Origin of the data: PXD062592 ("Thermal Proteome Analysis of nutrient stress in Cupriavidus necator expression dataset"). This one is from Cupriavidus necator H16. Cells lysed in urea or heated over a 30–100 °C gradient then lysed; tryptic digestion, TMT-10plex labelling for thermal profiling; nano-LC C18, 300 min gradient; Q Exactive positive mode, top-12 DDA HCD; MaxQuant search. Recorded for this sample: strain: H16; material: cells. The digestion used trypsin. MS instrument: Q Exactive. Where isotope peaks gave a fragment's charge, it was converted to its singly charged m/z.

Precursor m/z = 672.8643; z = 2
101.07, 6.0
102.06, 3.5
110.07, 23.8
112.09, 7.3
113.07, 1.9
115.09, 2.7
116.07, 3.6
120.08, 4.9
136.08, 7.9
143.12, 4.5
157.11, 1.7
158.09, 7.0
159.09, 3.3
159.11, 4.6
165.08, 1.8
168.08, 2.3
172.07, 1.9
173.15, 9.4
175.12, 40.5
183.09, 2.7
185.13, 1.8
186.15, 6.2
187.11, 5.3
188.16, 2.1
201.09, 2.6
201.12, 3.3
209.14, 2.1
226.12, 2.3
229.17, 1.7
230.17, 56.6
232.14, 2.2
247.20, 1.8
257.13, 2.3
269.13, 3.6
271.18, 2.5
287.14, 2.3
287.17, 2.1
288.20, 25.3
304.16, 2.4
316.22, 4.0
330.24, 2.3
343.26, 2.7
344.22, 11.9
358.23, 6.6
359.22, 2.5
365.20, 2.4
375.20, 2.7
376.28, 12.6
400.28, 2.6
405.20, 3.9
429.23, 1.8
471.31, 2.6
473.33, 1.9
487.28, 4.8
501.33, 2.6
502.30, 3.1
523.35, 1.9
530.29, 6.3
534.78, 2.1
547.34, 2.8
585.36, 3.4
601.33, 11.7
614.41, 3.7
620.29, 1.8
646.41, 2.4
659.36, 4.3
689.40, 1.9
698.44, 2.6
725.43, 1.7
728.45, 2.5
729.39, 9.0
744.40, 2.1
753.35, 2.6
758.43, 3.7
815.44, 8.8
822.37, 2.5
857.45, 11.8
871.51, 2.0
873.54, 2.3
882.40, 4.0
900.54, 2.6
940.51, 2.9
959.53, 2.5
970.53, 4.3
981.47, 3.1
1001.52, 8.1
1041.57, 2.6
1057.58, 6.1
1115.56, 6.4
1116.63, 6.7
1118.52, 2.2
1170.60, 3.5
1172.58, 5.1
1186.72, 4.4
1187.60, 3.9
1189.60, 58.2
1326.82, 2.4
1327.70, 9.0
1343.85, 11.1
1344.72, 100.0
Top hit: (+229.16)-NWAQQIAER, high
Theoretical neutral mass: 1343.7149 Da
Protein: Phosphoribosylformylglycinamidine synthase (purL, Q0KBH8)
Protein's organism: Cupriavidus necator
Residues whose order the peaks leave open: none
Explained peaks:
- Imm-Q, 101.07
- Imm-E, 102.06
- Imm-R-NH3, 112.09
- y(1)-H2O, 157.11
- y(1)-NH3, 158.09
- Imm-W, 159.09
- y(1), 175.12
- cleaved tag, 230.17
- y(2)-NH3, 287.14
- y(2), 304.16
- a(1), 316.22
- b(1), 344.22
- y(3), 375.20
- a(2), 502.30
- b(2), 530.29
- b(3), 601.33
- b(4), 729.39
- y(6), 744.40
- y(7), 815.44
- b(5), 857.45
- b(6), 970.53
- y(8), 1001.52
- b(7), 1041.57
- b(8), 1170.60
- precursor, 1344.72